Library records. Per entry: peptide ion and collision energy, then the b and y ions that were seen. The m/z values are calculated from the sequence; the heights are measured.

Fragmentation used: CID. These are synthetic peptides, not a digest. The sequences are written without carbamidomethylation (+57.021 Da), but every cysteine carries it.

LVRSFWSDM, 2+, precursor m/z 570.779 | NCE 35
```
991.500 0.46 = b8
928.398 0.32 = y7
876.473 0.57 = b7
789.441 0.89 = b6
772.297 0.18 = y6
685.265 0.03 = y5
603.361 0.38 = b5
538.197 0.49 = y4
514.237 0.05 = y8++
496.253 1.00 = b8++
464.703 0.12 = y7++
456.293 0.10 = b4
438.740 0.06 = b7++
395.224 0.12 = b6++
369.261 0.29 = b3
352.117 0.28 = y3
265.085 0.29 = y2
228.650 0.02 = b4++
213.160 0.10 = b2
```

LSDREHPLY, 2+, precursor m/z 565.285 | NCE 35
```
814.421 0.01 = y6
738.353 1.00 = b6
601.294 0.05 = b5
529.277 0.01 = y4
508.743 0.03 = y8++
474.749 0.96 = b8++
472.251 0.02 = b4
418.206 0.37 = b7++
407.714 0.02 = y6++
392.218 0.38 = y3
369.680 0.08 = b6++
295.165 0.04 = y2
```

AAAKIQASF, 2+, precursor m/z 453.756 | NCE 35
```
835.467 0.01 = y8
764.430 0.48 = y7
741.425 1.00 = b8
693.393 0.10 = y6
654.393 0.57 = b7
583.356 0.55 = b6
565.298 0.10 = y5
418.237 0.03 = y8++
382.719 0.03 = y7++
371.216 0.39 = b8++
342.214 0.09 = b4
327.700 0.03 = b7++
324.155 0.30 = y3
253.118 0.45 = y2
214.119 0.05 = b3
166.086 0.59 = y1
143.081 0.11 = b2
```

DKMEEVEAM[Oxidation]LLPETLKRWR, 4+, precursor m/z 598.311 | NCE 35
```
1192.522 0.05 = b10
1079.438 0.05 = b9
932.403 0.07 = b8
861.366 0.18 = b7
829.956 0.16 = y13++
766.355 0.14 = b13++
765.435 0.46 = y12++
758.478 0.02 = y5
739.375 0.02 = b18+++
732.323 0.20 = b6
729.916 0.59 = y11++
716.371 0.12 = y17+++
701.833 0.02 = b12++
677.348 0.02 = b17+++
656.398 0.79 = y10++
653.307 0.13 = b11++
645.394 0.04 = y4
633.255 0.13 = b5
629.677 0.05 = y15+++
625.314 0.02 = b16+++
586.663 0.12 = y14+++
553.640 0.06 = y13+++
543.314 1.00 = y8++
540.223 0.16 = b9++
517.299 0.02 = y3
504.212 0.06 = b4
494.788 0.03 = y7++
486.947 0.18 = y11+++
466.705 0.10 = b8++
437.935 0.02 = y10+++
431.187 0.06 = b7++
430.267 0.05 = y6++
400.240 0.05 = y9+++
375.170 0.02 = b3
362.545 0.08 = y8+++
330.194 0.02 = y7+++
244.129 0.02 = b2
```

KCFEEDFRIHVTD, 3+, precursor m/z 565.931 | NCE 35
```
1002.500 0.32 = y8
887.473 0.96 = y7
809.313 0.50 = b6
784.346 0.50 = y12++
781.875 0.18 = b12++
740.405 0.09 = y6
731.351 0.91 = b11++
704.331 0.17 = y11++
694.286 0.06 = b5
681.817 0.64 = b10++
630.796 0.03 = y10++
613.287 0.05 = b9++
584.304 0.03 = y5
556.745 0.75 = b8++
501.754 0.04 = y8++
478.695 0.05 = b7++
471.220 0.04 = y4
444.240 1.00 = y7++
436.201 0.04 = b3
405.160 0.03 = b6++
370.706 0.02 = y6++
347.647 0.02 = b5++
334.161 0.04 = y3
236.114 0.01 = y4++
235.092 0.19 = y2
```

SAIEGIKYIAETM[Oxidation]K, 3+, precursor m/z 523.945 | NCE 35
```
975.551 0.04 = b9
871.423 0.04 = y7
862.467 0.21 = b8
741.897 0.04 = y13++
712.361 0.02 = b13++
708.360 0.06 = y6
706.379 1.00 = y12++
699.404 0.05 = b7
649.837 0.71 = y11++
595.276 0.59 = y5
588.319 0.04 = b11++
585.315 0.47 = y10++
571.309 0.09 = b6
556.805 0.05 = y9++
500.263 0.07 = y8++
488.279 0.17 = b9++
458.225 0.03 = b5
436.215 0.06 = y7++
431.737 0.07 = b8++
401.203 0.07 = b4
395.196 0.07 = y3
354.683 0.04 = y6++
350.205 0.01 = b7++
298.141 0.06 = y5++
272.160 0.07 = b3
159.076 0.04 = b2
```

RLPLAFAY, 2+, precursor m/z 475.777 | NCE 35
```
769.472 1.00 = b7
698.435 0.47 = b6
681.361 0.04 = y6
551.366 0.20 = b5
400.187 0.14 = y3
385.240 0.86 = b7++
349.721 0.14 = b6++
270.192 0.03 = b2
253.118 0.31 = y2
182.081 0.46 = y1
```

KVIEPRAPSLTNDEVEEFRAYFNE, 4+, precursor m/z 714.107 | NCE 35
```
954.489 0.02 = b17++
902.789 0.21 = b23+++
889.968 0.02 = b16++
864.775 0.31 = b22+++
825.446 0.05 = b15++
815.752 1.00 = b21+++
775.912 0.06 = b14++
761.397 0.20 = b20+++
737.718 0.13 = b19+++
643.272 0.01 = y5
593.648 0.02 = b16+++
572.235 0.02 = y4
409.172 0.05 = y3
262.103 0.04 = y2
```

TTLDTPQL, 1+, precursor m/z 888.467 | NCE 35
```
757.373 0.10 = b7
686.372 0.09 = y6
629.314 0.02 = b6
573.288 0.03 = y5
532.261 0.13 = b5
458.261 0.11 = y4
357.213 1.00 = y3
```

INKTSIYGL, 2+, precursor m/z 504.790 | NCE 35
```
895.488 0.53 = y8
877.478 0.16 = b8
820.456 0.57 = b7
781.445 1.00 = y7
657.393 0.56 = b6
653.350 0.41 = y6
552.303 0.11 = y5
544.309 0.09 = b5
465.271 0.17 = y4
457.277 0.11 = b4
448.248 0.07 = y8++
439.243 0.15 = b8++
410.732 0.04 = b7++
391.226 0.01 = y7++
356.229 0.17 = b3
352.187 0.61 = y3
329.200 0.02 = b6++
229.142 0.05 = b4++
228.134 0.35 = b2
189.123 0.36 = y2
```

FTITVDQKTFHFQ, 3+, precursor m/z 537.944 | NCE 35
```
732.878 0.18 = y12++
682.354 1.00 = y11++
679.320 0.02 = y5
677.350 0.03 = b6
659.843 0.04 = b11++
625.812 0.15 = y10++
575.288 0.06 = y9++
525.754 0.02 = y8++
517.779 0.02 = b9++
468.240 0.08 = y7++
294.145 0.01 = y2
249.123 0.06 = b2
```

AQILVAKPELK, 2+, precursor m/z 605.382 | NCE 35
```
1063.651 0.12 = b10
1010.661 0.41 = y9
950.567 0.54 = b9
897.577 0.84 = y8
784.493 1.00 = y7
724.472 0.03 = b7
685.424 0.99 = y6
614.387 0.23 = y5
596.377 0.27 = b6
569.863 0.06 = y10++
525.340 0.22 = b5
505.834 0.64 = y9++
486.292 0.47 = y4
449.292 0.10 = y8++
426.271 0.24 = b4
392.750 0.06 = y7++
313.187 0.44 = b3
260.197 0.35 = y2
200.103 0.37 = b2
```

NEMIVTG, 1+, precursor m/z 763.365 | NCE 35
```
688.333 0.78 = b6
649.323 0.01 = y6
587.286 1.00 = b5
520.280 0.04 = y5
488.217 0.62 = b4
389.239 0.03 = y4
375.133 0.31 = b3
244.093 0.07 = b2
```